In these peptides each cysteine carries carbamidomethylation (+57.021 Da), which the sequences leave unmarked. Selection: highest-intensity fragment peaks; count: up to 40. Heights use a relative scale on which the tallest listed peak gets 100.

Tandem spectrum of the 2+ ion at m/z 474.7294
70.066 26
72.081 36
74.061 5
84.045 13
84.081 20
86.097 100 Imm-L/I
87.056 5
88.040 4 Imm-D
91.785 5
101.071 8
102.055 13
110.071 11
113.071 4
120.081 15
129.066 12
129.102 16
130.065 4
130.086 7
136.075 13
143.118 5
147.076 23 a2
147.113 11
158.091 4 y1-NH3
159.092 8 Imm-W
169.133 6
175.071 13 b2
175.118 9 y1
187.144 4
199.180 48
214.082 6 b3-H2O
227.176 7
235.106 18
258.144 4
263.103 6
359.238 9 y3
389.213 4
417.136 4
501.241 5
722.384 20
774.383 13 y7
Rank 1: SSGGWDALR
Conf.: probable
Molecular formula: C40H61N13O14
Theoretical neutral mass: 947.4461 Da
Error: -1.9 ppm
Explained intensity: 35%
Protein match: Phakinin (Bfsp2, Q6NVD9)
Residues whose order the peaks leave open: G3-D6, A7-L8

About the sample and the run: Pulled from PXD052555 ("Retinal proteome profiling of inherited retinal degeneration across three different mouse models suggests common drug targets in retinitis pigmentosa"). The sample was sourced from Mus musculus. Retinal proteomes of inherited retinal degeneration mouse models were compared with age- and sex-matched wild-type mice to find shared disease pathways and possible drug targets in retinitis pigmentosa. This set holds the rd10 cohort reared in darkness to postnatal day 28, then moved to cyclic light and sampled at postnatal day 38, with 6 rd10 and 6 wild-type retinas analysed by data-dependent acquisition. Experimental condition: material: retina; genotype: Pde6b rd10 homozygous; health: retinitis pigmentosa model; time: postnatal day 38; setting: dark rearing to postnatal day 28, then cyclic light rearing for 9 days; sex: female. The enzyme used for digestion was trypsin. Peptides were fragmented with HCD and the spectra were recorded on Q Exactive.